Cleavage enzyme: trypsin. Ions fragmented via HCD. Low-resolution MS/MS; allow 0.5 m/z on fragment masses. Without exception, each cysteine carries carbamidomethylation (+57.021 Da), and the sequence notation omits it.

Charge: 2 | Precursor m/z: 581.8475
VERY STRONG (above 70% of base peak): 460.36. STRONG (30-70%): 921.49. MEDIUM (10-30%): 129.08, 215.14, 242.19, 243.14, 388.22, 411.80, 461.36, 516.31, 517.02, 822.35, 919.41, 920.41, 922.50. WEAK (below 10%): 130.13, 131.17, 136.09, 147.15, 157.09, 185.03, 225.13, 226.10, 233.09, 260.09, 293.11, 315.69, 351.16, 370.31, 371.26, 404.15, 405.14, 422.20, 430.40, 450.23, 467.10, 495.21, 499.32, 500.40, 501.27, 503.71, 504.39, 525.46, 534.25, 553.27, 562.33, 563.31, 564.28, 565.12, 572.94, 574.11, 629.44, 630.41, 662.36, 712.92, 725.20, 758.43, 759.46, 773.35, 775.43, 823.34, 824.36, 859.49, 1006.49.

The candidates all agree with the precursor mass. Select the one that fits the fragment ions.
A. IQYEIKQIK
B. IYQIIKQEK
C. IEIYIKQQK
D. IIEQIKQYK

Answer: A, IQYEIKQIK. Series b and y, matched ions: 14 for A, 6 for B, 6 for C and 4 for D.

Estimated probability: 99%
Identified fragments:
y(1)-H2O	129.08
imm Y	136.09
y(1)	147.15
b(2)-NH3	225.13
b(2) or y(2)-H2O	242.19
y(2)	260.09
y(3)-H2O	370.31
y(3)	388.22
b(3)	405.14
y(4)-NH3	499.32
y(4)-NH3 M+1	500.40
y(4)	516.31
b(4)	534.25
parent-H2O²⁺	572.94
y(5)	629.44
y(6)	758.43
y(6) M+1	759.46
b(6)	775.43
y(7)	921.49
y(7) M+1	922.50